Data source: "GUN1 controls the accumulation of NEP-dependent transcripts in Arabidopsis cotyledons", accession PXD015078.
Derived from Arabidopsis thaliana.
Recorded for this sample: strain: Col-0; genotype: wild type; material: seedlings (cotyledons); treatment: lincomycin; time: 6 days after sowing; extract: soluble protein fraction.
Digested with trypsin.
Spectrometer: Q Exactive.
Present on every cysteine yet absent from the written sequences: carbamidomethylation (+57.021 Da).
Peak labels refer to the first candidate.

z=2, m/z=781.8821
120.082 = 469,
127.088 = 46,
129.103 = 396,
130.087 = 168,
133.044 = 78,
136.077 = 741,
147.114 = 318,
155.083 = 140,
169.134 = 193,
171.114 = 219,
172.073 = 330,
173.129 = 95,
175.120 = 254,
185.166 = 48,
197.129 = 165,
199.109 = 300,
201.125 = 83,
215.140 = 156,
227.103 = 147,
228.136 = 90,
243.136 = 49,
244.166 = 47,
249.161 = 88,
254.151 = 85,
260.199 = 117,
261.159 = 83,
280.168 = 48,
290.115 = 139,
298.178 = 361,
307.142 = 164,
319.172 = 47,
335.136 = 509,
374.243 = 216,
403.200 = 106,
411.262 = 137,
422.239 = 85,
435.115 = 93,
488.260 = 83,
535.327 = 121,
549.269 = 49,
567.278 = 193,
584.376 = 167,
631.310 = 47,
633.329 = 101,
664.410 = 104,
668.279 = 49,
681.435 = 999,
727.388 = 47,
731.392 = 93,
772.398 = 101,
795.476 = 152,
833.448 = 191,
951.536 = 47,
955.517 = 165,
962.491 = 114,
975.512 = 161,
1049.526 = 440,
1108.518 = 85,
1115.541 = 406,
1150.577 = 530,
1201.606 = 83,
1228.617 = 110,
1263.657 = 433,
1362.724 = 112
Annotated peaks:
ion	m/z
y1	147.114
y2	260.199
y3	374.243
y5	584.376
y6	681.435
y7	795.476
y8	955.517
y9	1115.541
y10	1228.617
b2	172.073
b3	335.136
y1-H2O	129.103
y1-NH3	130.087
y6-NH3	664.410
a3	307.142
internal CCN	435.115
internal PPINL	535.327
imm. C(cam)	133.044
imm. Y	136.077
Best match: GNYICCNPPINLK (confidence 0.99)
Modifications: only the fixed ones
Chemical formula: C67H107N19O20S2
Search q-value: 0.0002
Residues the ladder does not order: G1-N2, P9-I10